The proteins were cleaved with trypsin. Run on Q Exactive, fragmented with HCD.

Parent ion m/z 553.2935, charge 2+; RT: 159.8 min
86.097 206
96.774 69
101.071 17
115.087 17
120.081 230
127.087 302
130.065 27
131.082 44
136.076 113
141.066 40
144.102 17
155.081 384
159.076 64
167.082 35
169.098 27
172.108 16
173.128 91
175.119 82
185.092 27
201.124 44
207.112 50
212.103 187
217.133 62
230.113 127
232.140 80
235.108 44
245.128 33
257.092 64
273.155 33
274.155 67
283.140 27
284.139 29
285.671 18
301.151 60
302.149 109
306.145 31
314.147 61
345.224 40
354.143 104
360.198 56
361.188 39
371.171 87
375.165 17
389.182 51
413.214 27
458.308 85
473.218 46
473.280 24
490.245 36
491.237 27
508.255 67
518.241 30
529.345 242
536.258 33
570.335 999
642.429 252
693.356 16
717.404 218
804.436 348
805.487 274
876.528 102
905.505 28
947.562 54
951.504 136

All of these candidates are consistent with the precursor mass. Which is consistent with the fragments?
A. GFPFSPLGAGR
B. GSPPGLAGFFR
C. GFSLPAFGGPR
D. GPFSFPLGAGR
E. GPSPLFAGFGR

Answer: D (GPFSFPLGAGR).

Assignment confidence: 99%
Fragment ions: 175.119 -> y1; 232.140 -> y2; 360.198 -> y4; 473.280 -> y5; 570.335 -> y6; 285.671 -> y6²⁺; 717.404 -> y7; 804.436 -> y8; 951.504 -> y9; 155.081 -> b2; 302.149 -> b3; 389.182 -> b4; 284.139 -> b3-H2O; 371.171 -> b4-H2O; 518.241 -> b5-H2O; 127.087 -> a2; 274.155 -> a3; 361.188 -> a4; 207.112 -> internal FS-CO; 217.133 -> internal PF-CO; 235.108 -> internal FS; 245.128 -> internal PF; 86.097 -> L/I immonium; 120.081 -> F immonium